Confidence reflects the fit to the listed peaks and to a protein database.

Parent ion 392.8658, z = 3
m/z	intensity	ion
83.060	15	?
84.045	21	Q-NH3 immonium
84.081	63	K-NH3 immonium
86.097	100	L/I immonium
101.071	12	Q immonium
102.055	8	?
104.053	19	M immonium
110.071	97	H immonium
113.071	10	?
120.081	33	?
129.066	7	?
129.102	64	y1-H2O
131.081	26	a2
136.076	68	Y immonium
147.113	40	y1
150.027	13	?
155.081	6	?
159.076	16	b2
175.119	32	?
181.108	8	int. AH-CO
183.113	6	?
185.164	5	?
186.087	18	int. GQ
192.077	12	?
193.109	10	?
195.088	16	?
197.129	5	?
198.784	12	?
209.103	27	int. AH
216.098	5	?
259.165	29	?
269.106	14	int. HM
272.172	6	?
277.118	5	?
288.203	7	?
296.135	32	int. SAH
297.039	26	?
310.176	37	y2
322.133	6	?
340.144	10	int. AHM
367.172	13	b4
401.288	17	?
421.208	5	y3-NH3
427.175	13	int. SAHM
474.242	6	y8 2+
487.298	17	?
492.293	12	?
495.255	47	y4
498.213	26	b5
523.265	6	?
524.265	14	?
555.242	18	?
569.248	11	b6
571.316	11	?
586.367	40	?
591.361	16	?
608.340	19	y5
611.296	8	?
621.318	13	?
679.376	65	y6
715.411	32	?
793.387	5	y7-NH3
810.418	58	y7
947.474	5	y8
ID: ASAHMALGQYK
Confidence: 99%
Other possibilities: none in contention
PTMs: none
Theoretical neutral mass: 1175.5757 Da
Precursor error: -0.1 ppm
Intensity explained: 67%
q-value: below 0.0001
From protein: protein-serine/threonine phosphatase (G4V8L2)
Neutral mass: 1175.576 Da
Order not shown by the fragments: A1-S2, G8-Q9

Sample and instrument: Material from Schistosoma mansoni was analysed. Recorded for this sample: material: esophageal fragment; time: adult, 45 days after mouse infection. Cleavage enzyme: trypsin.